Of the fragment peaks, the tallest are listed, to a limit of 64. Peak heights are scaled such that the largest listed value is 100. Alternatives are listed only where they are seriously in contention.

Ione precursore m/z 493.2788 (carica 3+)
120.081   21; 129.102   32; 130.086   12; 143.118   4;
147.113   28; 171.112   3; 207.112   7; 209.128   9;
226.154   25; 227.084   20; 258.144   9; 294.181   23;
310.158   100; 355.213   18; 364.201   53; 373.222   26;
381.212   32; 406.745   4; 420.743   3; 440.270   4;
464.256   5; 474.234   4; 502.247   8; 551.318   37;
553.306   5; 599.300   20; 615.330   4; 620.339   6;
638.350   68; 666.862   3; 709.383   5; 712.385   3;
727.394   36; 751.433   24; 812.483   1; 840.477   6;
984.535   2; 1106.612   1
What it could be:
1. KPFK[Biotin]LSGLSFK, probability 90%
Elemental formula: C71H112N16O16S; Explained intensity: 79%; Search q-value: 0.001; Observed mass: 1476.815 Da; Stretches of unproven order: K1-P2
Ions assigned:
ion	m/z
y1	147.11
y2	294.18
y3	381.21
y5	551.32
y6	638.35
y7	751.43
y8^2	553.31
b2	226.15
b3	373.22
b4	727.39
b4^2	364.20
b5	840.48
b5^2	420.74
b6^2	464.26
b7	984.54
y1-H2O	129.10
y1-NH3	130.09
y6-H2O	620.34
b2-NH3	209.13
b3-H2O	355.21
b4-H2O	709.38
a5	812.48
internal GL-CO	143.12
internal GL	171.11
internal LSG	258.14
internal FK[Biotin]	502.25
internal PFK[Biotin]	599.30
internal FK[Biotin]L	615.33
internal PFK[Biotin]L	712.39
imm. F	120.08

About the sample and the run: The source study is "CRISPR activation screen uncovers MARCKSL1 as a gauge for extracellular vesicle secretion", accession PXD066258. The biological material was derived from Homo sapiens. The protease here was trypsin. Peptides were fragmented with HCD.